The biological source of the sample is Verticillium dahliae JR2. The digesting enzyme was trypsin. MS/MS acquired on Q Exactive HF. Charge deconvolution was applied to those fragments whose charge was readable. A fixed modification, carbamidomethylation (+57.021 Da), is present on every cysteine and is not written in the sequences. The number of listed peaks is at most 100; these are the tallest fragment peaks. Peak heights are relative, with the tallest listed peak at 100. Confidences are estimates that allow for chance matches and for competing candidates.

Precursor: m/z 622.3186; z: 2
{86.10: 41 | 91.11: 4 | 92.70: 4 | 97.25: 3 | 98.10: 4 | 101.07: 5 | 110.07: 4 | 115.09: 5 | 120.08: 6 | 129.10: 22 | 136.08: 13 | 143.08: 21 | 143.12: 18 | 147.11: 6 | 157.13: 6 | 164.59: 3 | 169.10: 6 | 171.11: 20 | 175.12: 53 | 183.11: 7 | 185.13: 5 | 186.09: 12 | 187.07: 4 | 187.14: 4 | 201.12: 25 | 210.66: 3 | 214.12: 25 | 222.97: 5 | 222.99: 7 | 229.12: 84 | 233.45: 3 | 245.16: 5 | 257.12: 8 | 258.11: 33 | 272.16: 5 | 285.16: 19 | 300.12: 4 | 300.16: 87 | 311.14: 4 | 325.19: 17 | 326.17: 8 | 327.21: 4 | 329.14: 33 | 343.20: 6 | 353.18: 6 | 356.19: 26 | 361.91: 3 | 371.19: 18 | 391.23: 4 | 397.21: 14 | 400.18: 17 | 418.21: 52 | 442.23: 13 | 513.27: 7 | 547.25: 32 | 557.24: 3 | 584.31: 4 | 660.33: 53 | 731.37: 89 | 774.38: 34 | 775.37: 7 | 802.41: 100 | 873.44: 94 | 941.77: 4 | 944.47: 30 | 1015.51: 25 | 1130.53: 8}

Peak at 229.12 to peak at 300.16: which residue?
Gap 71.04: alanine (A), residue mass 71.04.

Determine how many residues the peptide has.
The peptide has 13 residues.

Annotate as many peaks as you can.
86.10 [immonium L/I]; 115.09 [int AA-CO]; 143.08 [int AA]; 157.13 [int AL-CO]; 175.12 [y1+]; 185.13 [int AL]; 187.07 [int DA]; 201.12 [a2+]; 214.12 [int AAA]; 229.12 [b2+]; 258.11 [int DAA]; 272.16 [a3+]; 285.16 [int AAAA]; 300.16 [b3+]; 327.21 [int AAAL]; 329.14 [int DAAA]; 343.20 [a4+]; 353.18 [b4-H2O+]; 371.19 [b4+]; 418.21 [y4+]; 442.23 [b5+]; 513.27 [b6+]; 547.25 [y5+]; 584.31 [b7+]; 660.33 [y6+]; 731.37 [y7+]; 802.41 [y8+]; 873.44 [y9+]; 944.47 [y10+]; 1015.51 [y11+]; 1130.53 [y12+]

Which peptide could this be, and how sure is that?
LDAAAAALEGADR [confident, 99%]

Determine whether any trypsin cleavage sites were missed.
None present.

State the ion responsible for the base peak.
The peak at m/z 802.41 is assigned to y8+, which represents the last 8 residues (AALEGADR), charge 1+.

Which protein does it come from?
DUF1993 domain-containing protein (BJF96_g6970, A0A2J8BYC1), residues 95 to 107.

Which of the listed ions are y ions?
y1, y4, y5, y6, y7, y8, y9, y10, y11 and y12.